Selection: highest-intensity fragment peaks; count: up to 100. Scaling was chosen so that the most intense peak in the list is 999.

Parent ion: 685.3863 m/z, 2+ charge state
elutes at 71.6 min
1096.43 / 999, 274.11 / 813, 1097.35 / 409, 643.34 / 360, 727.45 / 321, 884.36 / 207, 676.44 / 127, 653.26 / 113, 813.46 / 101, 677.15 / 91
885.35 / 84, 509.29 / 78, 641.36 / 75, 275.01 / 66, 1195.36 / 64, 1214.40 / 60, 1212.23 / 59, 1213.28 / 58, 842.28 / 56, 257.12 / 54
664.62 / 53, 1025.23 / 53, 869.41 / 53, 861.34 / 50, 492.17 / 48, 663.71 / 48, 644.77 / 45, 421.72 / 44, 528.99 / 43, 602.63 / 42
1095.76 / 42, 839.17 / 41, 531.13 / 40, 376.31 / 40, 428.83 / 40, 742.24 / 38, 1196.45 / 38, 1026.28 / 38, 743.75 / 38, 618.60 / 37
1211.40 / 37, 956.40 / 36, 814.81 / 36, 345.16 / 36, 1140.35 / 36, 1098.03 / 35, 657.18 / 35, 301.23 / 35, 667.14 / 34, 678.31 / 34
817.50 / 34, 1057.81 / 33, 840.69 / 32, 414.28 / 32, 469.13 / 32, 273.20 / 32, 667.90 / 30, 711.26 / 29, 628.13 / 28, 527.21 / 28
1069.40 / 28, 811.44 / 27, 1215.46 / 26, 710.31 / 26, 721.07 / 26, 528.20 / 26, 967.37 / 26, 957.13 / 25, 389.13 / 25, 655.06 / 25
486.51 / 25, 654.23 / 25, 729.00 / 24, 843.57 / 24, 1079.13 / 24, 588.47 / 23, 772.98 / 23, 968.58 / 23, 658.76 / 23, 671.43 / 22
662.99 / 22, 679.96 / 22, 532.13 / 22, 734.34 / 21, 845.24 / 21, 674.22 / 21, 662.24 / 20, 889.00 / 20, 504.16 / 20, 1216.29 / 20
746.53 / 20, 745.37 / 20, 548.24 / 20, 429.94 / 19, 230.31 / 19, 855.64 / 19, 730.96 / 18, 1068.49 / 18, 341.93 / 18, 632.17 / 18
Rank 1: (tmt)-ALNDVAAPDVR
Match confidence: high, 99%
Error: +1.2 ppm | Intensity explained: 58% | Bond coverage: 9 of 10 | Observed mass: 1368.758 Da | Order not fixed by the main ion series: V10-R11
Interpreted peaks:
mz,ion
273.20,a1
274.11,y2
301.23,b1
389.13,y3
414.28,b2
469.13,y4-17
643.34,b4
676.44,prec-18^2
677.15,prec-17^2
710.31,y7-17
727.45,y7
742.24,b5
813.46,b6
842.28,y8
884.36,b7
885.35,b7 iso1
956.40,y9
1069.40,y10
1096.43,b9
1097.35,b9 iso1

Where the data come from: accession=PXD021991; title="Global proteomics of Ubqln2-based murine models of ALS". The study covers Homo sapiens and Mus musculus. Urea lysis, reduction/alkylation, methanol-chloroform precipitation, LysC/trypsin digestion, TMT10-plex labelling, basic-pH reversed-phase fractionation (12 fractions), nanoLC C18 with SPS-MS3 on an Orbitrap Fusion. Recorded for this sample: material: hippocampus; tmt channels: Ubqln2 knockout and wild type littermates mixed; method: TMT10-plex SPS-MS3, Orbitrap Fusion; fraction: 11. The proteins had been digested by trypsin. Fragment ions were generated by CID. Low-resolution MS/MS; allow 0.5 m/z on fragment masses.